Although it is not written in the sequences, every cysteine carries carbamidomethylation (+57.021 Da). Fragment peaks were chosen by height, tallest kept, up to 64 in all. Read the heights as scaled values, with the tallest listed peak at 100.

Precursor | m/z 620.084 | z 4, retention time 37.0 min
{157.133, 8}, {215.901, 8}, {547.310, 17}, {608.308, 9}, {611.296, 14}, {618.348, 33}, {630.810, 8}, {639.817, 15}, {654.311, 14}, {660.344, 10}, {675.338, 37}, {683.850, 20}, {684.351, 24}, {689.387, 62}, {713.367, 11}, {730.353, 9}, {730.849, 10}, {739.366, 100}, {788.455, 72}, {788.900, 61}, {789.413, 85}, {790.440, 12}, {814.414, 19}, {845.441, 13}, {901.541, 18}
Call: GLSPAGHYHSLSAAQVIVAASIAEK
Probability correct: 90%
Next best: nothing close
Elemental formula: C110H177N31O34
Calculated monoisotopic mass: 2476.3074 Da
Share of listed intensity explained: 66%
Bond coverage: 8 of 24
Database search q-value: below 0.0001
Source protein: Endolytic murein transglycosylase (mltG, A0A0D8FXI7)
Residues: 194-218
Organism: Ferrimicrobium acidiphilum
Measured neutral mass: 2476.307 Da
Residues the ladder does not order: G1-A13, S21-K25
Assigned peaks: b15^2 at 739.366, y8 at 788.455, y7 at 689.387, b16^2 at 788.900, b14^2 at 675.338, y6 at 618.348, y9 at 901.541, y5 at 547.310, b13^2 at 639.817, b17^2 at 845.441, b15-17^2 at 730.849, b15-18^2 at 730.353, b13-18^2 at 630.810

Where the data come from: The sample material stems from Ferrimicrobium acidiphilum DSM 19497. Cells lysed in 1% SDS with sonication, reduced with TCEP, alkylated with iodoacetamide, chloroform-methanol precipitated, trypsin digested, SepPak cleaned, basic reverse phase fractionated into 12 fractions; nano C18 LC on Orbitrap Fusion, DDA HCD. Sample details: strain: DSM 19497; material: cells. Cleaved with trypsin. The instrument was Orbitrap Fusion, and the fragmentation method was HCD.